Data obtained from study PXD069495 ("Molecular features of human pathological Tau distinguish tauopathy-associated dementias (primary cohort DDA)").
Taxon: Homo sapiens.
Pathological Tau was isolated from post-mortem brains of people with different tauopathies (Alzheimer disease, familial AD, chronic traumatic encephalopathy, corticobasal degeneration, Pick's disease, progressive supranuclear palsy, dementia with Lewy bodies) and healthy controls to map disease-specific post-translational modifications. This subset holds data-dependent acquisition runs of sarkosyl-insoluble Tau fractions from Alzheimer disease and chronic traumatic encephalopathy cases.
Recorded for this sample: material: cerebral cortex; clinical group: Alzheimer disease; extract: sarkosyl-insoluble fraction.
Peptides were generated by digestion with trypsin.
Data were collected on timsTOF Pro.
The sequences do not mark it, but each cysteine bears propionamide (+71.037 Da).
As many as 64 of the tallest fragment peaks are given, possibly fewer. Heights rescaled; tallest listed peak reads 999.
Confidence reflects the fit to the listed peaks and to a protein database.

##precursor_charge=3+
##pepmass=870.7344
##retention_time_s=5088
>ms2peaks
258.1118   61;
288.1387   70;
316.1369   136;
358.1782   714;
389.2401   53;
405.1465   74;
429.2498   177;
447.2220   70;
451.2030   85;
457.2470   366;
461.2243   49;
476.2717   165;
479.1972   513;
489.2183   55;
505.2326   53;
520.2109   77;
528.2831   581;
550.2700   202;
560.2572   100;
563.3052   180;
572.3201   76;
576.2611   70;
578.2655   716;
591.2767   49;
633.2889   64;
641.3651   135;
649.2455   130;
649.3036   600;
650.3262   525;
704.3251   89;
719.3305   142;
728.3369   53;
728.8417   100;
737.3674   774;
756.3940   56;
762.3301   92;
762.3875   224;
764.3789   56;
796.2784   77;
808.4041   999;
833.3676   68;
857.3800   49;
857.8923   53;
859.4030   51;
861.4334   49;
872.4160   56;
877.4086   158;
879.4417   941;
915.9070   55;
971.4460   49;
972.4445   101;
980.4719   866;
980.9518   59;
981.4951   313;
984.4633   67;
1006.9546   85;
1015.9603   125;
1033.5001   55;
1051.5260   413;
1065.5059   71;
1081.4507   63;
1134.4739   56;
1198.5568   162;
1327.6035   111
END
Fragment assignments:
y3+: 389.2401
y4+: 476.2717
y5+: 563.3052
y7+: 737.3674
y8+: 808.4041
y9+: 879.4417
b2+: 288.1387
b3+: 451.2030
b4+: 550.2700
y9-H2O+: 861.4334
internal QEM[Oxidation]: 405.1465
internal ALDF: 447.2220
internal LDFE: 505.2326
Potential peptides:
1) LCYVALDFEQEM[Oxidation]AMAASSSSLEK	0.65
2) LCYVALDFEQEMAM[Oxidation]AASSSSLEK	0.20
The site of the modification is ambiguous.
Source protein: POTE ankyrin domain family member I (POTEI, P0CG38)
Position in protein: 916-938
Measured neutral mass: 2609.181 Da